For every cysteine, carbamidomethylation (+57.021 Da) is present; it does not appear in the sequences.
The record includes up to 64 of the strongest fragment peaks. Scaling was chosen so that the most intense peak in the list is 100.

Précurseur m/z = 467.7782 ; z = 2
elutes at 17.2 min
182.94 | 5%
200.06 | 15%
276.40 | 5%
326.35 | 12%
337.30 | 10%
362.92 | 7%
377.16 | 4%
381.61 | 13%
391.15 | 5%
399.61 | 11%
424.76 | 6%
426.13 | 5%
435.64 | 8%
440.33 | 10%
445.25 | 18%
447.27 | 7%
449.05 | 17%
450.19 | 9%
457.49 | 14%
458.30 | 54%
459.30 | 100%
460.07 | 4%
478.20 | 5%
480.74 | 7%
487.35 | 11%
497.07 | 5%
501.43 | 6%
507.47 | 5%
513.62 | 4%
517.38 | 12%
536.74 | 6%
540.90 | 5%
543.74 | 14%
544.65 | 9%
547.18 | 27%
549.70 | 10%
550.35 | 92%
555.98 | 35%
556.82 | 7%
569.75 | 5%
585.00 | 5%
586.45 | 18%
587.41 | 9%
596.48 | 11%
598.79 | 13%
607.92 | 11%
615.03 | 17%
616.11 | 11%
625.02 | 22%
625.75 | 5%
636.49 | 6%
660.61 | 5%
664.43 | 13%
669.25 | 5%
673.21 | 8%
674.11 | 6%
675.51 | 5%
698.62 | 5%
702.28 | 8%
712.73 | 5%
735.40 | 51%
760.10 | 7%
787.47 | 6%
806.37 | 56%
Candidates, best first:
- KAAFQITR [very strong]
Elemental formula: C42H71N13O11 | Share of listed intensity explained: 22% | Neutral mass: 933.542 Da | Order taken from the database: Q5-R8
Assignments:
200.06: b2
458.30: precursor-H2O(2+)
517.38: y4
664.43: y5
735.40: y6
806.37: y7

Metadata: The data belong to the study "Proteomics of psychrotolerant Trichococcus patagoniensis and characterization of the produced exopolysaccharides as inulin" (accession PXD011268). Sample from Trichococcus patagoniensis. Cleavage enzyme: trypsin. The spectra come from LTQ Orbitrap, and fragmentation was by CID. Expect fragment mass errors of up to 0.5 m/z.